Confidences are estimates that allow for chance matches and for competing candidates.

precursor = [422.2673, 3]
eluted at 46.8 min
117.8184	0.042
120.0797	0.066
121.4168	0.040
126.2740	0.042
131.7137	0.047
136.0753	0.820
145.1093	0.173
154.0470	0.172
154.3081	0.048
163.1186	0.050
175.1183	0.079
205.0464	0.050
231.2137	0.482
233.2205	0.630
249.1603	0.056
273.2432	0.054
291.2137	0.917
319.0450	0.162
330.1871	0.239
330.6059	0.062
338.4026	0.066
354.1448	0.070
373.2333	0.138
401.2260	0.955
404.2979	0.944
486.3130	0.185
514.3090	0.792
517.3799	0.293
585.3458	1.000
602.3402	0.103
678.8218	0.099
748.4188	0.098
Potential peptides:
* [iTRAQ4plex]-GQALAYLLK[iTRAQ4plex] (0.99)
Chemical formula: C54[13C]6H101N13[15N]2O14 | Calculated monoisotopic mass: 1263.7794 Da | Mass error: +0.5 ppm | Matched intensity: 72% | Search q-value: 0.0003 | Neutral mass: 1263.780 Da | Order taken from the database: G1-Q2
Fragment matches: 136.0753 [Y immonium] | 145.1093 [whole tag] | 291.2137 [y1+] | 330.1871 [b2+] | 373.2333 [a3+] | 401.2260 [b3+] | 404.2979 [y2+] | 486.3130 [a4+] | 514.3090 [b4+] | 517.3799 [y3+] | 585.3458 [b5+]

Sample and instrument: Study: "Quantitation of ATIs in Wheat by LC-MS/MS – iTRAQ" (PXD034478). Species in the dataset: Triticum aestivum and Triticum turgidum subsp. durum. Experimental condition: material: wholemeal flour (grain); extract: total extractable protein (50% 1-propanol, Tris-HCl, DTT), tryptic peptides; itraq mix: control cultivar (114, 116) and ATI-silenced line (115, 117). Enzyme: trypsin. For these measurements the instrument was Q Exactive HF.